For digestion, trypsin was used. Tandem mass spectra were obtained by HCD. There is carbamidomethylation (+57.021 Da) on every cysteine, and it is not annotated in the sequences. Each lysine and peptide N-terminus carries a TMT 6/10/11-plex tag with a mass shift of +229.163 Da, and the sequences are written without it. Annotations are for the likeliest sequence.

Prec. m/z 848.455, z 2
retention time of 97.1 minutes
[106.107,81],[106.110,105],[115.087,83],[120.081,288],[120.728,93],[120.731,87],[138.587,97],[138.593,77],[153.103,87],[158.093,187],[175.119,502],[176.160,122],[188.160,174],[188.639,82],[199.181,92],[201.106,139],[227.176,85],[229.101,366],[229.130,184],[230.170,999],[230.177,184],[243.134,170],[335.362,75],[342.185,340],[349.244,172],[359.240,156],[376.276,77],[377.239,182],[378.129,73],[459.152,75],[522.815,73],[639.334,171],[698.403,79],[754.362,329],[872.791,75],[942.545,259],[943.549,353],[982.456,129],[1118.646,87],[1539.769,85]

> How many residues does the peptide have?
It has 12 residues.

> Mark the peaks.
175.119,y1
359.240,y3
942.545,y8
377.239,b1
639.334,b3
754.362,b4
982.456,b6
158.093,y1-17
229.130,y2-17
349.244,a1
342.185,PML internal
378.129,FDD internal
459.152,DDPM internal
120.081,imm F
230.170,intact tag

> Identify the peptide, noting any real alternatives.
- FFDDPMLLELAR - 99%

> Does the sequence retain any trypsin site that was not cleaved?
Missed cleavages: none.

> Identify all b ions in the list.
b1, b3, b4 and b6.

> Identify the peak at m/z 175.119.
The ion at m/z 175.119 is y1, corresponding to the last residue (R), charge 1+.